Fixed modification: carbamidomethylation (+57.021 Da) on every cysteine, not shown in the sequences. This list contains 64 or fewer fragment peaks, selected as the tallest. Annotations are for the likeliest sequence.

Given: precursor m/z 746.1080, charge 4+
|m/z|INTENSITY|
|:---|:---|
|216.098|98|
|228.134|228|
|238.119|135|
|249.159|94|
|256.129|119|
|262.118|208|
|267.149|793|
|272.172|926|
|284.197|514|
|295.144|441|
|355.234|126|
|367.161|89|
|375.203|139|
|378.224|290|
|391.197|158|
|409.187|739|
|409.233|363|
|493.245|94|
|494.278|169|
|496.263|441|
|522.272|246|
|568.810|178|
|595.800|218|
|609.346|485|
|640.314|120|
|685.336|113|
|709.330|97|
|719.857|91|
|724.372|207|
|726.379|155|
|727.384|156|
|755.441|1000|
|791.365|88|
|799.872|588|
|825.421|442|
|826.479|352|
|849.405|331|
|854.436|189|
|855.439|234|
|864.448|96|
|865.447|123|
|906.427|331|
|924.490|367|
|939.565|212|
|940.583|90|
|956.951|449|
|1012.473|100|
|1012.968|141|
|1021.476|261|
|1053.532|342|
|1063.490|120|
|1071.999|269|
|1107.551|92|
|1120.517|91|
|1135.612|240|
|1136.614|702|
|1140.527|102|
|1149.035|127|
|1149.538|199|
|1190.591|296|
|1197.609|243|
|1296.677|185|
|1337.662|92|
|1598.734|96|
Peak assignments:
409.233	y3
496.263	y4
609.346	y5
724.372	y6
825.421	y7
924.490	y8
1053.532	y9
1190.591	y10
595.800	y10^2
1337.662	y11
719.857	y12^2
1598.734	y13
799.872	y13^2
849.405	y14^2
906.427	y15^2
956.951	y16^2
1021.476	y17^2
1071.999	y18^2
1120.517	y19^2
1149.035	y20^2
709.330	y24^4
295.144	b2
409.187	b3
522.272	b4
685.336	b5
791.365	y13-NH3^2
1012.473	y17-H2O^2
1012.968	y17-NH3^2
1063.490	y18-NH3^2
1140.527	y20-NH3^2
267.149	a2
494.278	a4
216.098	internal TN
228.134	internal NL
238.119	internal GPT-H2O
256.129	internal GPT
262.118	internal FN
375.203	internal FNL
391.197	internal NLY
1149.538	y20^2 13C
Best candidate: FFNLYGPTETNVCTFHEVTDISPHR - 90%
Calculated monoisotopic mass: 2980.3814 Da; Mass error: +7.2 ppm; Share of listed intensity explained: 61%; Protein match: Amino acid adenyltransferase (MXAN_4305, Q1D4E3); Organism: Myxococcus xanthus; Observed mass: 2980.403 Da; Order not fixed by the main ion series: P23-R25
Probably mixed in: VLSVTHVDTSTGVLAPAEALVR, charge 3, m/z 745.75; its peaks: y7 755.441, y8 826.479, y9 939.565, b12 1197.609, b13 1296.677

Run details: Species: Myxococcus xanthus DK 1622. Recorded for this sample: strain: DK1622 derivative. Protein cleavage by trypsin. Which instrument? Q Exactive.